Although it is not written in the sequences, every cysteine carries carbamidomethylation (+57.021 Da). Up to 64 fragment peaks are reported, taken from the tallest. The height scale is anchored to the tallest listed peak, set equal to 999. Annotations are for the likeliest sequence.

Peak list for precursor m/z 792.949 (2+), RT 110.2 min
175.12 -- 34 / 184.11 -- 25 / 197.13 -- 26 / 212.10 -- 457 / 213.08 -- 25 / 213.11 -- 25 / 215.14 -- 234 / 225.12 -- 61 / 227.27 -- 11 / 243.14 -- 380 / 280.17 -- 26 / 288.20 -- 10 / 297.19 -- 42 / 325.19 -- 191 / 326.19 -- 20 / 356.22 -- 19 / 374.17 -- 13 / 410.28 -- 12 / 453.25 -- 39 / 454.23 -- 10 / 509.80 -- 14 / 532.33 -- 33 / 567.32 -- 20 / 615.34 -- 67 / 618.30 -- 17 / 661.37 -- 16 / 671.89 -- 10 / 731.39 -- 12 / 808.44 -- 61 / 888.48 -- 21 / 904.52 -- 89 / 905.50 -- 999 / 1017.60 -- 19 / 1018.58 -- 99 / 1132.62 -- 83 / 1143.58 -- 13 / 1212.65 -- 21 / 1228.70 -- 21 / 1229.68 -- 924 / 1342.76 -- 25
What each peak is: 175.12 y(1); 184.11 int. PN-CO; 212.10 int. PN; 215.14 a(2); 225.12 b(2)-H2O; 243.14 b(2); 288.20 y(2); 325.19 int. IPN; 356.22 b(3); 374.17 int. PFQ(deam); 453.25 y(7)^2; 509.80 y(8)^2; 532.33 y(4); 567.32 b(5); 615.34 y(10)^2; 618.30 int. PFQ(deam)ML; 661.37 y(5); 671.89 y(11)^2; 731.39 int. PFQ(deam)MLL; 808.44 y(6); 888.48 y(7)-NH3; 905.50 y(7); 1018.58 y(8); 1132.62 y(9); 1212.65 y(10)-NH3; 1229.68 y(10); 1342.76 y(11)
Interpretation: ELIPNIPFQ(deam)MLLR [99%]
Formula: C74H121N17O19S; Calculated monoisotopic mass: 1583.8745 Da; Intensity explained: 92%; Protein match: Pyruvate carboxylase, mitochondrial (PC, P11498); Species: Homo sapiens; Observed mass: 1583.883 Da; Order taken from the database: E1-L2, M10-L11

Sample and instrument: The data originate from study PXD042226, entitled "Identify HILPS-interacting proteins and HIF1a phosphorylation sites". In terms of species, the sample is from Homo sapiens. Sample conditions: material: RNA pull-down eluate; treatment: bait: biotinylated sense HILPS RNA. The enzyme used for digestion was trypsin. Fragmentation was carried out by HCD, with Q Exactive as the instrument.